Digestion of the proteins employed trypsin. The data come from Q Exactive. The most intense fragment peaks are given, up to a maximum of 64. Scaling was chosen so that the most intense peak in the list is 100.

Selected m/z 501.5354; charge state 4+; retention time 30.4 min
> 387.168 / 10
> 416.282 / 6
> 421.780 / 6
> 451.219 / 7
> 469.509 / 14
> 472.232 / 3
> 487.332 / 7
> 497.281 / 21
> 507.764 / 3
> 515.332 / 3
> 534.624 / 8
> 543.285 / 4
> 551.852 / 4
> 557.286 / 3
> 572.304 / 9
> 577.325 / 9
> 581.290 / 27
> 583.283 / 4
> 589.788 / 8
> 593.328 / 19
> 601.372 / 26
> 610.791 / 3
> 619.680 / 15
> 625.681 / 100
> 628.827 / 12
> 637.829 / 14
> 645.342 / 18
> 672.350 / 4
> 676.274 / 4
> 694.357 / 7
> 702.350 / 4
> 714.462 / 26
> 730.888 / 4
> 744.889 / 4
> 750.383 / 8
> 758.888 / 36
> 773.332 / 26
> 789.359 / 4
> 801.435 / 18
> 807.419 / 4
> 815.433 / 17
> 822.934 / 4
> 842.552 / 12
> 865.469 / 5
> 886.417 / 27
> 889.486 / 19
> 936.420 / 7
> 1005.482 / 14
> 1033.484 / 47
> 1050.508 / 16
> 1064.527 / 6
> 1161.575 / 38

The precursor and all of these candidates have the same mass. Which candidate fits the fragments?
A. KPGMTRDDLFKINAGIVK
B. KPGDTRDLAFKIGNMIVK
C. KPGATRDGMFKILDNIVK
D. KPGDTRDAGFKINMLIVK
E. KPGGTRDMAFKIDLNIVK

Best fit: A
Matches (b and y ions) = 18 for A, 5 for B, 5 for C, 5 for D and 5 for E.

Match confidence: confident
What each peak is:
- y4, 416.282
- y8++, 421.780
- b8++, 451.219
- y5, 487.332
- parent-NH3++++, 497.281
- b9++, 507.764
- y10++, 551.852
- b10++, 581.290
- y16+++, 593.328
- y6, 601.372
- b17+++, 619.680
- y17+++, 625.681
- b11++, 645.342
- y7, 714.462
- b13-NH3++, 750.383
- b13++, 758.888
- b15++, 822.934
- y8, 842.552
- y16++, 889.486
- b10, 1161.575